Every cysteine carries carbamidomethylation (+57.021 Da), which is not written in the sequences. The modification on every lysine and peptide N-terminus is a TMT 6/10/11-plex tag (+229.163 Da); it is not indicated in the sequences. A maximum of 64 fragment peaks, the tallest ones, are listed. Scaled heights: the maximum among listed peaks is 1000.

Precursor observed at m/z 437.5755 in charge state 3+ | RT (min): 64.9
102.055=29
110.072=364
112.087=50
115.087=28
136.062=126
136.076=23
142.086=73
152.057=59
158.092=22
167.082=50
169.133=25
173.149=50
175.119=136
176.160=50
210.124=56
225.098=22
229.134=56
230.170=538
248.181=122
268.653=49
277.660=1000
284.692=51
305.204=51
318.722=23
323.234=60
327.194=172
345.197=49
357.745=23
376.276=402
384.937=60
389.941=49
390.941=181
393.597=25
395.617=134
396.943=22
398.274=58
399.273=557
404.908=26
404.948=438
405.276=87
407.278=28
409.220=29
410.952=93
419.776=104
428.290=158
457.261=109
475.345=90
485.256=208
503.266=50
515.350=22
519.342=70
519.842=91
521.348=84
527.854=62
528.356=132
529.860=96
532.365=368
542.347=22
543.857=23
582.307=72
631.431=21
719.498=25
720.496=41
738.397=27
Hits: {"DAS[Phospho]PVGVK": "99%"}
Modifications: phosphorylation on S3
Calculated monoisotopic mass: 1309.7049 Da
Intensity explained: 24%
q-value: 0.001
Order not fixed by the main ion series: A2-P4
Annotation:
230.170,cleaved tag
345.197,b1
376.276,y1
475.345,y2
485.256,b3-H3PO4
532.365,y3
582.307,b4-H3PO4
631.431,y4
738.397,b6-H3PO4

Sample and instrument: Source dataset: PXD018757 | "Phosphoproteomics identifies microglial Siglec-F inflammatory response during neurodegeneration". Sampled organism(s): Mus musculus. Sample conditions: method: TMT labelled, phosphopeptide enrichment, LC-MS/MS. enzyme=trypsin. The fragments were produced by HCD.